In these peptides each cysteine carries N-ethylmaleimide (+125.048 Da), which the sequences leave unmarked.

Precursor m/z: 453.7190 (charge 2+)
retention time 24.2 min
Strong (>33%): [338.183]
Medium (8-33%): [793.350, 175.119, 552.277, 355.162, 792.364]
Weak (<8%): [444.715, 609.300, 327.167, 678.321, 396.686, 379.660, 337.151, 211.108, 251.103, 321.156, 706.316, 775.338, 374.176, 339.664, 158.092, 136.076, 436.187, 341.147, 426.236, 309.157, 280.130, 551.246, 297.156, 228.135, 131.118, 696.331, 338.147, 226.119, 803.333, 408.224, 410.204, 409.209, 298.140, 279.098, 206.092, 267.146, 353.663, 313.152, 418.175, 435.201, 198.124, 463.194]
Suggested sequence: LN(-nh3)SGVDYR 75% / something unlisted 25%
Measured neutral mass: 905.423 Da
Annotation: immonium Y (136.076) | y1-NH3 (158.092) | y1 (175.119) | b2 (211.108) | internal DY-CO (251.103) | internal DY (279.098) | b3-H2O (280.130) | b3 (298.140) | y2-NH3 (321.156) | a4 (327.167) | b4-H2O (337.151) | y2 (338.183) | y6-H2O 2+ (339.664) | internal N(-nh3)SGV (341.147) | b4 (355.162) | y3-H2O (435.201) | y3-NH3 (436.187) | p-H2O 2+ (444.715) | b6-H2O (551.246) | y4 (552.277) | y5 (609.300) | y6-H2O (678.321) | y6 (696.331) | y7-H2O (775.338) | y7 (793.350)

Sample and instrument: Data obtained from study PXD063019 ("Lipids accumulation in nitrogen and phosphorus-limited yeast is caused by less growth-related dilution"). Species listed for the study: Yarrowia lipolytica and Rhodotorula toruloides. Experimental condition: strain: IFO0880; material: cells; method: label-free data-dependent acquisition, Orbitrap Fusion Lumos. The sample was digested using trypsin. Fragmentation was done with HCD.